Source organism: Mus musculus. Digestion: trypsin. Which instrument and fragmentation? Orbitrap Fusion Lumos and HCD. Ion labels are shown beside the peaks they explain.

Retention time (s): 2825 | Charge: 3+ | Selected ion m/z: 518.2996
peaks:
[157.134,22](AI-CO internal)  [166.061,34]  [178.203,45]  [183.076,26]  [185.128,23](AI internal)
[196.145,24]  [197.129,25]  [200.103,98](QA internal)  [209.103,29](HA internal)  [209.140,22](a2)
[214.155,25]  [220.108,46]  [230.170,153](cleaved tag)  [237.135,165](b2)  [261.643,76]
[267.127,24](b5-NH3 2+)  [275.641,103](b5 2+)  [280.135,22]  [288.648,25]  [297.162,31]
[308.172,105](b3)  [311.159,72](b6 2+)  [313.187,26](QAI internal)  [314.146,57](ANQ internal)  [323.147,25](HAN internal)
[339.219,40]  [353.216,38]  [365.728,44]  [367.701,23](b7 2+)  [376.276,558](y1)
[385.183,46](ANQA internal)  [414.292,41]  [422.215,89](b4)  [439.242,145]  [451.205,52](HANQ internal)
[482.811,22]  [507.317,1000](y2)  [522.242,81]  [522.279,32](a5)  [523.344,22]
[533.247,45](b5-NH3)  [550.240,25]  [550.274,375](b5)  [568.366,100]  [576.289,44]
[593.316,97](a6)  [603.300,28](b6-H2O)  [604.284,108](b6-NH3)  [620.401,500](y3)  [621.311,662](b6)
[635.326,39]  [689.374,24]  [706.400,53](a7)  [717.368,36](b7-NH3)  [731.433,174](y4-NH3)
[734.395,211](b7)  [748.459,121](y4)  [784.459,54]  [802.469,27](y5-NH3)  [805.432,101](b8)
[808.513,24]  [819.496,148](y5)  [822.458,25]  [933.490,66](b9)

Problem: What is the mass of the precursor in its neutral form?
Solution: First m/z − 1.00728, then × 3: 1551.877 Da.

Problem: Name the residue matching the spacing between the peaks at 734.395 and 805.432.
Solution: Measured gap 71.037 versus residue mass 71.037: a match to alanine (A).

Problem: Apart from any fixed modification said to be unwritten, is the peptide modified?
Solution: Yes, report a TMT 6/10/11-plex tag on K12.

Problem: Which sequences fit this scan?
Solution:
1. VHANQAIAQLMK(tmt), confident

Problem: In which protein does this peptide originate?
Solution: Bile acid-CoA:amino acid N-acyltransferase (Baat, Q91X34), residues 335 to 346.

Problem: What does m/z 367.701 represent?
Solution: For m/z 367.701, the assignment is b7 2+: the first 7 residues (VHANQAI), charge 2+.

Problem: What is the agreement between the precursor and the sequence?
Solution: m/z (calc) = 518.2992; error = +0.7 ppm.